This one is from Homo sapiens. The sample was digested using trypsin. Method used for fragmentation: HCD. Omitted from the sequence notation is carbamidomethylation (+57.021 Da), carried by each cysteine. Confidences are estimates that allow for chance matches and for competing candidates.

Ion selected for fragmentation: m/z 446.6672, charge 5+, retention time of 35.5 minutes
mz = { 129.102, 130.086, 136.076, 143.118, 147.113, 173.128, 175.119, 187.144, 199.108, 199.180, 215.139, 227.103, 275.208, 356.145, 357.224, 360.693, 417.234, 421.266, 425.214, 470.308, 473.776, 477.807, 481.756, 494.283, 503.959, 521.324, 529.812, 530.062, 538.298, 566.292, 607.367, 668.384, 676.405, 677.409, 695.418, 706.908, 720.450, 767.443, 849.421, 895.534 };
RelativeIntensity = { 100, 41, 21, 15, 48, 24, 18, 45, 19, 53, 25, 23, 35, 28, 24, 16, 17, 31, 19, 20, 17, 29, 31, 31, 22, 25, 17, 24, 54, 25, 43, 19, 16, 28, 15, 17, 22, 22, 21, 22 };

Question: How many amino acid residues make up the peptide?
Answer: The peptide has 19 residues.

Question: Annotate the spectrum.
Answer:
147.113	y1
275.208	y2
421.266	y7²⁺
477.807	y8²⁺
521.324	y9²⁺
706.908	y12²⁺
503.959	y13³⁺
668.384	y17³⁺
720.450	b6
473.776	b8²⁺
538.298	b9²⁺
129.102	y1-H2O
130.086	y1-NH3
199.180	a2
356.145	int. PEE
357.224	int. SIR
470.308	int. LSIR
494.283	int. SIRH

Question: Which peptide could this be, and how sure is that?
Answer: LLSIRHPEELSLLRAPEKK 0.99

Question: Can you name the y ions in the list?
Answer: y1, y2, y7, y8, y9, y12, y13 and y17.

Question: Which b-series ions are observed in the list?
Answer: b6, b8 and b9.

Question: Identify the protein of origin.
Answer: Fermitin family homolog 3 (FERMT3, Q86UX7), residues 130 to 148.

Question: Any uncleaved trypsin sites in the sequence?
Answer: 3, located after R5, R14 and K18.